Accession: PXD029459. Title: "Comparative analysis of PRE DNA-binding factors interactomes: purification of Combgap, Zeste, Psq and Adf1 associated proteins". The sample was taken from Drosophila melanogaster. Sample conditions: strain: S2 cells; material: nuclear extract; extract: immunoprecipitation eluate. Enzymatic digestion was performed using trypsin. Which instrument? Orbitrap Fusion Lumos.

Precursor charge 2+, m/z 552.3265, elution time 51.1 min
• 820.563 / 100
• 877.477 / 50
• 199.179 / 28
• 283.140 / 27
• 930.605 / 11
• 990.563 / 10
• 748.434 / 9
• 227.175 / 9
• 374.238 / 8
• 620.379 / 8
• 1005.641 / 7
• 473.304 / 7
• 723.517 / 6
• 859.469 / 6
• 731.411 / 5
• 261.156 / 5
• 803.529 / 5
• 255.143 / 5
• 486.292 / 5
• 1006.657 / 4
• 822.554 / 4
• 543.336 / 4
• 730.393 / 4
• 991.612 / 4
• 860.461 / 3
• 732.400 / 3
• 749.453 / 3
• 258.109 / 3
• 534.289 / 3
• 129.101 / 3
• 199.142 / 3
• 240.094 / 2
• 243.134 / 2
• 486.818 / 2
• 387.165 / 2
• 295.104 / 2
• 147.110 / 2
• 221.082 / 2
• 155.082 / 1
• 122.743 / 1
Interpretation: LLEQFVLNK
Posterior probability: 0.99
Not ruled out: none found
PTMs: none | Precursor mass error: -0.2 ppm | Order taken from the database: none
Matched peaks:
- y1, 147.110
- y2, 261.156
- y3, 374.238
- y4, 473.304
- y5, 620.379
- y6, 748.434
- y7, 877.477
- y8, 990.563
- b2, 227.175
- y1-H2O, 129.101
- y6-NH3, 731.411
- y7-H2O, 859.469
- y7-NH3, 860.461
- a2, 199.179
- int. LE, 243.134
- int. EQ, 258.109